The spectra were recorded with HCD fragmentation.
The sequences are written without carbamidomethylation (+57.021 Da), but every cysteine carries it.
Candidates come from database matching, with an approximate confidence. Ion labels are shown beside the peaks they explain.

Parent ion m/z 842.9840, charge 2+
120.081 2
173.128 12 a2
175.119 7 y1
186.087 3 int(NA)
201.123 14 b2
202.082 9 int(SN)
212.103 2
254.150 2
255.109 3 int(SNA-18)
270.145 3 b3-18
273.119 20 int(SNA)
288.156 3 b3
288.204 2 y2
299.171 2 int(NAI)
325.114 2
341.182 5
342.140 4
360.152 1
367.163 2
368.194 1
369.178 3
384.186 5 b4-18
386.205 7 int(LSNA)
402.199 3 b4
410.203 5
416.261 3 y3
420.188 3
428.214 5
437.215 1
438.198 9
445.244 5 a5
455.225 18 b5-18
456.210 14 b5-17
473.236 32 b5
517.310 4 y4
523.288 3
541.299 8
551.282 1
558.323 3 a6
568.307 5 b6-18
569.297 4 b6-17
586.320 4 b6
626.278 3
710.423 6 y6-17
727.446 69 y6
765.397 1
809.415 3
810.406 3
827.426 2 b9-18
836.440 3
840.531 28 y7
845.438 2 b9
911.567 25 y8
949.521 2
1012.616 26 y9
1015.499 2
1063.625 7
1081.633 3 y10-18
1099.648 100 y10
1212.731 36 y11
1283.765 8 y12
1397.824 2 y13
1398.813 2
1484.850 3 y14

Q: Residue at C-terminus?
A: Residue: arginine (R).

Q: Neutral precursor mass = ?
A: It is 1683.953 Da, since (m/z − 1.00728) × 2 gives that value.

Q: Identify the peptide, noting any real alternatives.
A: SLSNAISTALPLTQLR [firm, 99%]

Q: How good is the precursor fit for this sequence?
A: Using the theoretical m/z of 842.9832, one obtains an error of +0.9 ppm.